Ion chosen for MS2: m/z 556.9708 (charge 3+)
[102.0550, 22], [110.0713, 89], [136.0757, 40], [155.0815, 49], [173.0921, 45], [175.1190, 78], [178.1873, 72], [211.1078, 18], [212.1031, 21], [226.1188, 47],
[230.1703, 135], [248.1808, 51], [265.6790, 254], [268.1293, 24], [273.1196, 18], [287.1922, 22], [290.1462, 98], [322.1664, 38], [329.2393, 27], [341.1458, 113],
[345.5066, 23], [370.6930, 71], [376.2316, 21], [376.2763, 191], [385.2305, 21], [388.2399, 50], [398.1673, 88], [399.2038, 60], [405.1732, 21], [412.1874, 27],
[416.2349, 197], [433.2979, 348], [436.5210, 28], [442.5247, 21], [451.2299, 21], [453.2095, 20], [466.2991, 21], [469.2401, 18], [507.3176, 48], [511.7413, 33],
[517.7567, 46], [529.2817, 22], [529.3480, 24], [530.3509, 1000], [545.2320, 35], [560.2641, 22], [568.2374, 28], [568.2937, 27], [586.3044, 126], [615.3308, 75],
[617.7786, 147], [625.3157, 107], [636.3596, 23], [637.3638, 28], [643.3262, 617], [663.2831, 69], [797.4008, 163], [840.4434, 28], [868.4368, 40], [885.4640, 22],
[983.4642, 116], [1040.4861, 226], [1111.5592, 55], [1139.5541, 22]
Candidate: (tmt)-GEP(ox)GGPGADGVPGK(tmt) [90%]
Mods: a TMT 6/10/11-plex tag on the N-terminus, oxidation on P3 and a TMT 6/10/11-plex tag on K14 | Protein match: Collagen alpha-1(III) chain (COL3A1, P02461) | Taxon: Homo sapiens | Observed mass: 1667.891 Da | Stretches of unproven order: P6-G7
Peak identities: 102.06 is Imm-E | 155.08 is internal GP | 212.10 is internal GGP | 226.12 is internal PGA | 230.17 is whole tag | 265.68 is y3 2+ | 287.19 is b1 | 341.15 is internal PGAD | 376.28 is y1 | 388.24 is a2 | 398.17 is internal PGADG | 416.23 is b2 | 433.30 is y2 | 453.21 is internal P(ox)GGPGA | 529.28 is b3 | 530.35 is y3 | 568.29 is b4-H2O | 586.30 is b4 | 615.33 is a5 | 625.32 is b5-H2O | 643.33 is b5 | 797.40 is b7 | 840.44 is a8 | 868.44 is b8 | 983.46 is b9 | 1040.49 is b10 | 1111.56 is a11 | 1139.55 is b11

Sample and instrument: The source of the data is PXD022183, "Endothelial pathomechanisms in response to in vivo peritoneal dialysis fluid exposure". The sample was obtained from Homo sapiens. Proteins were digested with trypsin. Note that the data were acquired on Q Exactive with HCD fragmentation.